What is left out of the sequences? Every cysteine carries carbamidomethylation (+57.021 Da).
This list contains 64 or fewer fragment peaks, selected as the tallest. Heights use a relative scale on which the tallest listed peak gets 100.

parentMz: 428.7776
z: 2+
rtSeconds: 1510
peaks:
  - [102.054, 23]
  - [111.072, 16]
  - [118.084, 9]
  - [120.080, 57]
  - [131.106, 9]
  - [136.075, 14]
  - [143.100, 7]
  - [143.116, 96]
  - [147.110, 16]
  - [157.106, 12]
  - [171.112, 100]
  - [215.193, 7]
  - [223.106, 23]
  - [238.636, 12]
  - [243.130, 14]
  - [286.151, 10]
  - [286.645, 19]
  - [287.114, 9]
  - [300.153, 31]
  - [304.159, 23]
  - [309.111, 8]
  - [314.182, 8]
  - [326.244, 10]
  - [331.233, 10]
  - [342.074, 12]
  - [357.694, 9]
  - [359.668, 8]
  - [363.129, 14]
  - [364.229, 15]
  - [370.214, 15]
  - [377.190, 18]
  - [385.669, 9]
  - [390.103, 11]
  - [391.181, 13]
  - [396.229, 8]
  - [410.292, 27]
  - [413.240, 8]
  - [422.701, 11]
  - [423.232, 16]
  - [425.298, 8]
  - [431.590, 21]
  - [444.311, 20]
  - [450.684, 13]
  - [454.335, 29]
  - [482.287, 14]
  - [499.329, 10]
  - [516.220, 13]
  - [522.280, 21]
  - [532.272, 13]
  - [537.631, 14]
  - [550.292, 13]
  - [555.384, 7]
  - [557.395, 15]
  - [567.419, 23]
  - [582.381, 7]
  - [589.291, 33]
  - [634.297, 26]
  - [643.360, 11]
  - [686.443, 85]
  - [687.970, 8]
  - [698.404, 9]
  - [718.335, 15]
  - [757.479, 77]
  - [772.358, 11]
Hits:
- VAELLLAK: almost certain
Error: -2.7 ppm
Explained intensity: 38%
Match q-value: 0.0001
Protein: Queuosine 5'-phosphate N-glycosylase/hydrolase (QNG1, Q5T6V5)
Location: 31-38
Protein's organism: Homo sapiens
Neutral mass: 855.541 Da
Peak labels:
E immonium 102.054
a2 143.116
y1 147.110
b2 171.112
b3 300.153
y3 331.233
b4 413.240
y4 444.311
y5 557.395
y6 686.443
y7 757.479
Probable second peptide in the scan: KLVIIEGDLER [z=3] - y2 304.159, b4 454.335, y4 532.272, b5 567.419, y5 589.291, y6 718.335

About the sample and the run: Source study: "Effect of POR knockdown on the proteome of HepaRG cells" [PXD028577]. The sample comes from Homo sapiens. Sample details: strain: HepaRG; material: differentiated HepaRG cells. Digested with trypsin. These spectra were measured on 6550 iFunnel Q-TOF LC/MS.